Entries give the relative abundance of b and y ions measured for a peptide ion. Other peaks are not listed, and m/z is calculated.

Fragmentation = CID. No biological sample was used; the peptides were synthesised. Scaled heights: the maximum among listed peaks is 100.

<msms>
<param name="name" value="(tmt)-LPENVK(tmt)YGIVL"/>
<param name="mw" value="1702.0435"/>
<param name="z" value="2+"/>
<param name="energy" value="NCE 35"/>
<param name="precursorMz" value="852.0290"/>
<mzs>343.254 344.254 569.350 570.363 651.895 680.405 683.393 736.948 782.461 786.482 921.597 1020.665 1134.708 1139.719 1359.804 1360.804</mzs>
<intensities>21 2 5 9 13 35 3 67 4 100 6 2 6 1 3 47</intensities>
<ann>"b1" "y3" "b3" "b6++" "b7++" "b8++" "b4" "b9++" "b5" "b10++" "y6" "y7" "y8" "b6" "b8" "y10"</ann>
</msms>

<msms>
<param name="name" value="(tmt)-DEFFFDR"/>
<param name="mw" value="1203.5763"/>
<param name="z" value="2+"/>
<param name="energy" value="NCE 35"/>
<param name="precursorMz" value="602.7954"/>
<mzs>175.119 290.146 345.197 437.214 474.240 584.283 621.308 731.351 768.377 860.394 915.445 1030.472</mzs>
<intensities>11 1 32 3 22 6 19 25 38 30 20 100</intensities>
<ann>"y1" "y2" "b1" "y3" "b2" "y4" "b3" "y5" "b4" "y6" "b5" "b6"</ann>
</msms>

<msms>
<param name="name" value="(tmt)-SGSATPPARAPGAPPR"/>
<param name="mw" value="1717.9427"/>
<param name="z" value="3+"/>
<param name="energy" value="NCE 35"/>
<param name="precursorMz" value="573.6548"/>
<mzs>175.119 272.172 297.672 317.202 369.224 374.224 411.241 440.262 461.256 495.286 497.283 527.796 532.293 543.812 563.314 594.336 629.854 633.341 640.351 665.373 673.370 675.870 701.881 724.396 772.923 898.483</mzs>
<intensities>3 1 4 5 8 2 1 3 5 3 7 38 17 15 11 37 5 45 14 26 5 100 22 8 18 2</intensities>
<ann>"y1" "y2" "y6++" "b1" "y3" "b2" "y8++" "y4" "b3" "y10++" "y5" "b9++" "b4" "y11++" "b10++" "y6" "y13++" "b5" "b12++" "y7" "y14++" "b13++" "y15++" "b14++" "b15++" "b8"</ann>
</msms>

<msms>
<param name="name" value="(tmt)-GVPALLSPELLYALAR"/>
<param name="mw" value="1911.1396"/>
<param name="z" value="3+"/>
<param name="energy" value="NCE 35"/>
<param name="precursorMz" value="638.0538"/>
<mzs>246.156 359.240 386.260 410.258 430.277 483.313 523.306 554.350 566.822 593.341 623.364 667.434 706.425 780.518 813.485 867.550 948.551 1045.604 1132.636</mzs>
<intensities>4 6 1 1 4 1 25 3 11 17 100 24 3 6 1 10 1 9 2</intensities>
<ann>"y2" "y3" "b2" "y7++" "y4" "b3" "y9++" "b4" "y10++" "y5" "y11++" "b5" "y6" "b6" "y15++" "b7" "y8" "y9" "y10"</ann>
</msms>

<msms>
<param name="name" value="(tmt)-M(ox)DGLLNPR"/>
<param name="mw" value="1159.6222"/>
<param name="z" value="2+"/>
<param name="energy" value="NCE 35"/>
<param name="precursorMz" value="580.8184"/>
<mzs>492.233 549.254 669.404 889.465</mzs>
<intensities>3 100 5 1</intensities>
<ann>"b2" "b3" "y6" "b6"</ann>
</msms>

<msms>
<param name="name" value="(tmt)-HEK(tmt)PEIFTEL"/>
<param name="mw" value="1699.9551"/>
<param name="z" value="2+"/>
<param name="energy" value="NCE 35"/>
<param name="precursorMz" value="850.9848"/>
<mzs>367.229 496.272 540.316 596.858 670.392 720.916 785.438 853.530 1079.625 1192.709 1205.698 1334.740 1339.777</mzs>
<intensities>7 12 45 34 36 21 100 6 5 4 12 6 3</intensities>
<ann>"b1" "b2" "b5++" "b6++" "b7++" "b8++" "b9++" "b3" "b5" "b6" "y8" "y9" "b7"</ann>
</msms>

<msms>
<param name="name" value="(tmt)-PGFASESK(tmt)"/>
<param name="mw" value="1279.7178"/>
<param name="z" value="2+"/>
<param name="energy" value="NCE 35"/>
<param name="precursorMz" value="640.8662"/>
<mzs>340.195 375.713 376.276 384.244 449.248 463.308 531.313 592.350 602.350 679.382 689.382 750.419 818.425 897.488 905.457 954.509</mzs>
<intensities>3 2 25 23 3 100 58 23 56 65 23 73 49 23 15 22</intensities>
<ann>"y4++" "y5++" "y1" "b2" "y6++" "y2" "b3" "y3" "b4" "y4" "b5" "y5" "b6" "y6" "b7" "y7"</ann>
</msms>

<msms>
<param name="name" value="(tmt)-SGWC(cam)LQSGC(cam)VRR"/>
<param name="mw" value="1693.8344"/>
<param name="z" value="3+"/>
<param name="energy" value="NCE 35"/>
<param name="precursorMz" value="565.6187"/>
<mzs>175.119 215.648 295.663 317.202 324.174 331.220 367.690 374.224 430.288 431.719 488.261 568.277 590.319 647.341 661.316 689.827 720.334 734.373 760.869 833.418 862.431 961.476 975.515 1048.508 1105.530 1265.560 1364.629</mzs>
<intensities>23 1 3 11 21 3 17 18 4 10 14 4 4 10 6 18 92 23 100 38 4 13 1 3 3 3 4</intensities>
<ann>"y1" "y3++" "y4++" "b1" "y5++" "y2" "y6++" "b2" "y3" "y7++" "y8++" "y9++" "y4" "y5" "y10++" "y11++" "b4" "y6" "b11++" "b5" "y7" "b6" "y8" "b7" "b8" "b9" "b10"</ann>
</msms>

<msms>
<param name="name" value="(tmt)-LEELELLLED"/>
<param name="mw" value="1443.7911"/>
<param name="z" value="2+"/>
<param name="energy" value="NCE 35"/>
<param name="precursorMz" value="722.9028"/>
<mzs>263.087 376.171 489.255 601.339 602.340 843.466 844.466 956.550 1069.634 1182.718</mzs>
<intensities>15 15 38 10 15 10 5 50 100 68</intensities>
<ann>"y2" "y3" "y4" "b3" "y5" "b5" "y7" "b6" "b7" "b8"</ann>
</msms>

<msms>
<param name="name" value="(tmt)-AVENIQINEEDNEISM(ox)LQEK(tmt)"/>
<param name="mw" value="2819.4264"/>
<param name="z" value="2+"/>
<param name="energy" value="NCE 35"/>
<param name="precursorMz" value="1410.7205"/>
<mzs>505.318 529.318 633.377 643.361 746.461 756.445 884.504 893.496 980.528 997.588 1093.612 1111.631 1222.655 1240.673 1336.698 1369.716 1451.725 1484.743 1580.768 1598.786 1709.810 1727.828 1823.853 1840.913 1927.945 1936.937</mzs>
<intensities>15 30 20 55 20 65 95 5 30 75 15 35 10 30 55 100 15 75 15 5 10 25 30 25 5 10</intensities>
<ann>"y2" "b3" "y3" "b4" "y4" "b5" "b6" "y5" "y6" "b7" "y7" "b8" "y8" "b9" "y9" "b10" "y10" "b11" "y11" "b12" "y12" "b13" "y13" "b14" "b15" "y14"</ann>
</msms>

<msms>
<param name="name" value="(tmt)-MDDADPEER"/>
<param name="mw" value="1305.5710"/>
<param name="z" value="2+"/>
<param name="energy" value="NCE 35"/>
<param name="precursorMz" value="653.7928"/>
<mzs>304.162 361.211 433.204 476.238 530.257 591.265 662.302 716.321 777.329 831.348 1003.424 1132.467</mzs>
<intensities>15 1 1 6 96 16 1 8 100 3 9 2</intensities>
<ann>"y2" "b1" "y3" "b2" "y4" "b3" "b4" "y6" "b5" "y7" "b7" "b8"</ann>
</msms>

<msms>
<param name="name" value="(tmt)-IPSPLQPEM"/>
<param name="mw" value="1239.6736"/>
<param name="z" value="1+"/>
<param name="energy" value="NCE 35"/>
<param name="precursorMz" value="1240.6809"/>
<mzs>376.154 440.307 504.212 527.339 714.349 737.476 801.381 865.534 898.434 962.587 1091.630</mzs>
<intensities>2 1 2 10 18 17 1 100 70 3 21</intensities>
<ann>"y3" "b2" "y4" "b3" "y6" "b5" "y7" "b6" "y8" "b7" "b8"</ann>
</msms>

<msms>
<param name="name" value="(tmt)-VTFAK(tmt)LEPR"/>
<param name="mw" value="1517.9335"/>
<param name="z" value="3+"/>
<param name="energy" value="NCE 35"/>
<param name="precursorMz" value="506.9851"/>
<mzs>175.119 272.172 329.239 545.335 559.871 595.858 624.392 672.918</mzs>
<intensities>5 48 2 1 6 3 100 2</intensities>
<ann>"y1" "y2" "b1" "y7++" "b6++" "y8++" "b7++" "b8++"</ann>
</msms>